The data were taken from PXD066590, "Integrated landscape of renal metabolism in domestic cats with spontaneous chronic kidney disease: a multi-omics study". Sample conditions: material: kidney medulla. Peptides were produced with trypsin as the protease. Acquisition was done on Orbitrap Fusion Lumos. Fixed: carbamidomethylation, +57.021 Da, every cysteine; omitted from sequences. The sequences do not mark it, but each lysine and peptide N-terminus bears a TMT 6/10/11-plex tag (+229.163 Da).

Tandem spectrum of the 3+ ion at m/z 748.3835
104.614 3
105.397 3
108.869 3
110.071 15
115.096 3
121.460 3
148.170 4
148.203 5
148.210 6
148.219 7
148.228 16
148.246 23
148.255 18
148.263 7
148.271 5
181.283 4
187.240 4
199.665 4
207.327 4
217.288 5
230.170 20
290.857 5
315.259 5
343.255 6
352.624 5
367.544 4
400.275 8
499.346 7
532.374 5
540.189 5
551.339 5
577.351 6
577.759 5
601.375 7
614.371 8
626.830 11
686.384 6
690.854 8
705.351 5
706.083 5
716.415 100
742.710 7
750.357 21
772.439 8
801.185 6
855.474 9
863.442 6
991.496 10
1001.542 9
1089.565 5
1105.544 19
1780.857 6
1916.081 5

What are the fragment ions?
- 750.357: y7
- 863.442: y8
- 991.496: y9
- 1105.544: y10
- 400.275: b2
- 499.346: b3
- 614.371: b4
- 772.439: b6
- 1001.542: b8
- 626.830: b10^2+
- 690.854: b11^2+
- 855.474: b7-18
- 742.710: prec-17^3+
- 110.071: imm(H)
- 230.170: whole tag

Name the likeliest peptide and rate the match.
VAVDTGTQHNQISAGCLSR - very strong, 99%

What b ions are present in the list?
b2, b3, b4, b6, b8, b10 and b11.

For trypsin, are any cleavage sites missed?
None were missed.

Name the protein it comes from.
Aspartic peptidase DDI1-type domain-containing protein (NRIP2, A0ABI7ZAF7), residues 143 to 161.